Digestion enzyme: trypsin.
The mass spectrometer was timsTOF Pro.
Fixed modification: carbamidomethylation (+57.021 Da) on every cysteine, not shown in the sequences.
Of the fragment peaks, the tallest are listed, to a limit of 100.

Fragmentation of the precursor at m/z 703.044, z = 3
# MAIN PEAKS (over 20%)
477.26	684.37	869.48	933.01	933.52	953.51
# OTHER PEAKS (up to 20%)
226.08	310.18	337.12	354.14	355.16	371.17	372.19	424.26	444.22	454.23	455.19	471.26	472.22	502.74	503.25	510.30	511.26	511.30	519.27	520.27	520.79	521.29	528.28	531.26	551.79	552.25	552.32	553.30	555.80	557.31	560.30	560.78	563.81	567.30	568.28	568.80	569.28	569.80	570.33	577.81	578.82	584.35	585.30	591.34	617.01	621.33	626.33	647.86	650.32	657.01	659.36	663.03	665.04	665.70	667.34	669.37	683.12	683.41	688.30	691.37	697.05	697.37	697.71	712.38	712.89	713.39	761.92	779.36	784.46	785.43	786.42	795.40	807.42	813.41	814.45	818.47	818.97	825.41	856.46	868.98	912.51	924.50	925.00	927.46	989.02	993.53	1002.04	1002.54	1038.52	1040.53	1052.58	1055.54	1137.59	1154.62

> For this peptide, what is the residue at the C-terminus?
Lysine, i.e. K.

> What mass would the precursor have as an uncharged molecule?
Evaluating 3 × (m/z − 1.00728) gives 2106.110 Da.

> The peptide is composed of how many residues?
Residues: 18.

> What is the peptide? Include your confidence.
NQQTLVENKVPAFQSIYK
How sure: 99%

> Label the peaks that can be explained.
| m/z | ion |
|---|---|
| 953.51 | y8 |
| 933.52 | y16 2+ isotope |
| 477.26 | y8 2+ |
| 933.01 | y16 2+ |
| 869.48 | y15 2+ isotope |
| 684.37 | b6 |
| 868.98 | y15 2+ |
| 925.00 | y16-NH3 2+ isotope |
| 577.81 | b10 2+ |
| 567.30 | b5-H2O |
| 1052.58 | y9 |
| 354.14 | b3-NH3 |
| 697.71 | prec-NH3 3+ isotope |
| 761.92 | y13 2+ |
| 568.28 | b5-NH3 |
| 924.50 | y16-NH3 2+ |
| 471.26 | QQTL internal |
| 647.86 | y11 2+ |
| 818.97 | y14 2+ isotope |
| 1154.62 | b10 |
| 856.46 | y7 |
| 585.30 | b5 |
| 528.28 | b9 2+ |
| 813.41 | b7 |
| 697.05 | prec-H2O 3+ |
| 472.22 | b4 |
| 697.37 | prec-NH3 3+ |
| 1055.54 | b9 |
| 371.17 | b3 |
| 226.08 | b2-NH3 |
| 372.19 | ENK internal |
| 818.47 | y14 2+ |
| 665.04 | y17 3+ |
| 510.30 | y4 |
| 667.34 | b6-NH3 |
| 927.46 | b8 |
| 531.26 | PAFQS internal |
| 1137.59 | b10-NH3 |
| 444.22 | a4 |
| 455.19 | b4-NH3 |
| 1038.52 | b9-NH3 |
| 785.43 | y6 |
| 557.31 | a5 |
| 568.80 | b10-H2O 2+ |
| 712.38 | y12 2+ |
| 310.18 | y2 |
| 795.40 | b7-H2O |
| 519.27 | b9-H2O 2+ |
| 621.33 | y5-NH3 |